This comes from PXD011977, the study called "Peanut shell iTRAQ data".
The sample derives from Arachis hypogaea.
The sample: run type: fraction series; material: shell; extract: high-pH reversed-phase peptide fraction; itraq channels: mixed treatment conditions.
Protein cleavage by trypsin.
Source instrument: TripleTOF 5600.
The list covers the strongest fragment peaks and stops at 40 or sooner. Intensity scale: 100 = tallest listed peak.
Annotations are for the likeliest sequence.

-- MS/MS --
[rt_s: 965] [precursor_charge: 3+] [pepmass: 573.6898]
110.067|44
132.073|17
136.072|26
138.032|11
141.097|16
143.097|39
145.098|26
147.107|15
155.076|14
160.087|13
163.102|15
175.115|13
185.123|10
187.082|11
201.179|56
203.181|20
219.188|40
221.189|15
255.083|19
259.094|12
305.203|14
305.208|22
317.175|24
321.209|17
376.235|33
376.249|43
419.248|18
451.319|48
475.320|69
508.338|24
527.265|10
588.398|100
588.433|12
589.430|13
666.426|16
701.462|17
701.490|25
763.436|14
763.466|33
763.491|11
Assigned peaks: 305.203 y3++ | 451.319 y1 | 475.320 b2 | 508.338 y2 | 588.398 b3 | 701.490 b4 | 763.466 y5
Potential peptides:
  [+304.2054]-GILLTGPPGTGK[+304.2054] (99%)
Modifications: an iTRAQ 8-plex tag on the N-terminus and an iTRAQ 8-plex tag on K12; Molecular formula: C64[13C]14H135N19[15N]2O21; Theoretical neutral mass: 1718.0552 Da; Precursor mass error: -4.4 ppm; Share of listed intensity explained: 31%; Backbone bonds with an ion: 7 of 11; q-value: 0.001; Protein's organism: Arachis hypogaea; Precursor neutral mass: 1718.048 Da; Residues whose order the peaks leave open: G1-I2, T5-P7, P8-G9